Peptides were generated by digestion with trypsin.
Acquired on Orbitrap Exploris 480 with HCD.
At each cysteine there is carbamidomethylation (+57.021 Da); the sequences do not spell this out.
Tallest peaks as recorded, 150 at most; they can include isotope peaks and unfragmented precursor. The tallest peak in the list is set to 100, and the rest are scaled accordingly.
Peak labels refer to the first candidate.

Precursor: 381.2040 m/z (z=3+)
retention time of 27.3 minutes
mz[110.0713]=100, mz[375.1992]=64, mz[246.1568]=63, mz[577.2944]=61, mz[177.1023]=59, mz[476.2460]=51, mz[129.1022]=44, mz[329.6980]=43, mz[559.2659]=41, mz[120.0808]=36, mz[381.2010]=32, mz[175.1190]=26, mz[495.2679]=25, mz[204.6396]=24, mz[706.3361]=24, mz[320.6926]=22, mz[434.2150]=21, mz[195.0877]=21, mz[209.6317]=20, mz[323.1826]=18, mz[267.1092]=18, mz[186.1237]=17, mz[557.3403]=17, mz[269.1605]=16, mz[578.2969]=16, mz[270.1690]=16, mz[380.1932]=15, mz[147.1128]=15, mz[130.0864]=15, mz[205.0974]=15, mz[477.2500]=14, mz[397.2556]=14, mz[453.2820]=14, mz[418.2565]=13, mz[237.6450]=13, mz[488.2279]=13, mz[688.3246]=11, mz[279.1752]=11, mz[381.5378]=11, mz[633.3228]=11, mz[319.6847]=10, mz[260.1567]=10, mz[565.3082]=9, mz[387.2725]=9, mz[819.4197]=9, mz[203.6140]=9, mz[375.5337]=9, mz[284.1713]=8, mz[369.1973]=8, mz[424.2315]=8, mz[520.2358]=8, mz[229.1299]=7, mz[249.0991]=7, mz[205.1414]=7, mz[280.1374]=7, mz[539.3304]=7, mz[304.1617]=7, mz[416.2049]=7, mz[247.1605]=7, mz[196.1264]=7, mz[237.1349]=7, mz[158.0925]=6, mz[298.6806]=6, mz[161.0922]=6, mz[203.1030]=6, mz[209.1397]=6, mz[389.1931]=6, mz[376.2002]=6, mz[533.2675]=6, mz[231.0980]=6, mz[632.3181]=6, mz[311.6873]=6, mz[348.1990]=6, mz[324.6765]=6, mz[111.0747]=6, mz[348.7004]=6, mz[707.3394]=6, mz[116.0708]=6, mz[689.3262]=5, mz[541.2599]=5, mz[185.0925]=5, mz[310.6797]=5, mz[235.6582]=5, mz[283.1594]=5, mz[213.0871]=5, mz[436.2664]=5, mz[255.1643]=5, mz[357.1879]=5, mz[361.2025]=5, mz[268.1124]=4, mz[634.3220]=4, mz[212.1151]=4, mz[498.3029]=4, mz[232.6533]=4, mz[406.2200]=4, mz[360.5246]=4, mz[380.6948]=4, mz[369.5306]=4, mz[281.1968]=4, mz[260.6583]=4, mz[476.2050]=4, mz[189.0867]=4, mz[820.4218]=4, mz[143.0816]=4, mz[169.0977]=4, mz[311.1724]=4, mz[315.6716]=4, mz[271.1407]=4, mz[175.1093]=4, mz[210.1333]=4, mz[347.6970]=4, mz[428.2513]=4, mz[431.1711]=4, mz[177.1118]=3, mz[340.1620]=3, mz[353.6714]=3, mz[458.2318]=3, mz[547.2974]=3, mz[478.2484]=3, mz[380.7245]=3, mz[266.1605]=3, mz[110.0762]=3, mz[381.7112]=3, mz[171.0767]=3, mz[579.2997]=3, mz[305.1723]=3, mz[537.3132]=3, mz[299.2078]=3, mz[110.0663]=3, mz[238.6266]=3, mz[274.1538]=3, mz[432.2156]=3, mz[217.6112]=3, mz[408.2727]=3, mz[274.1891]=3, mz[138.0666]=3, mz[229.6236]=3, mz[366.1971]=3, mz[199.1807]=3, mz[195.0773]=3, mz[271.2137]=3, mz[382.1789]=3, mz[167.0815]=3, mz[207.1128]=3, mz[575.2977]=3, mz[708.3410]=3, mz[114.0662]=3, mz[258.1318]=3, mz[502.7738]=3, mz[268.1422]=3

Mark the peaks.
* 175.12 = y1
* 246.16 = y2
* 375.20 = y3
* 476.25 = y4
* 238.63 = y4²⁺
* 577.29 = y5
* 706.34 = y6
* 353.67 = y6²⁺
* 819.42 = y7
* 502.77 = y9²⁺
* 195.09 = b2
* 323.18 = b3
* 436.27 = b4
* 565.31 = b5
* 283.16 = b5²⁺
* 158.09 = y1-NH3
* 229.13 = y2-NH3
* 357.19 = y3-H2O
* 458.23 = y4-H2O
* 229.62 = y4-H2O²⁺
* 688.32 = y6-H2O
* 305.17 = b3-H2O
* 418.26 = b4-H2O
* 209.63 = b4-H2O²⁺
* 547.30 = b5-H2O
* 274.15 = b5-H2O²⁺
* 324.68 = b6-H2O²⁺
* 408.27 = a4
* 537.31 = a5
* 381.20 = p³⁺
* 299.21 = int(GKI)
* 428.25 = int(GKIE)
* 110.07 = imm(H)
* 111.07 = imm(H) isotope
* 210.13 = b4-H2O²⁺ isotope
* 247.16 = y2 isotope
* 376.20 = y3 isotope
* 381.54 = p³⁺ isotope
* 477.25 = y4 isotope
* 578.30 = y5 isotope
* 579.30 = y5 2nd isotope
* 689.33 = y6-H2O isotope
* 707.34 = y6 isotope
* 708.34 = y6 2nd isotope
* 820.42 = y7 isotope

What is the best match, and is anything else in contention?
HGKIETTEAR
Confidence in the match: very strong

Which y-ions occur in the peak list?
y1, y2, y3, y4, y5, y6, y7 and y9.

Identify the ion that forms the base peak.
The peak at m/z 110.0713 is assigned to imm(H), which represents the immonium ion of histidine.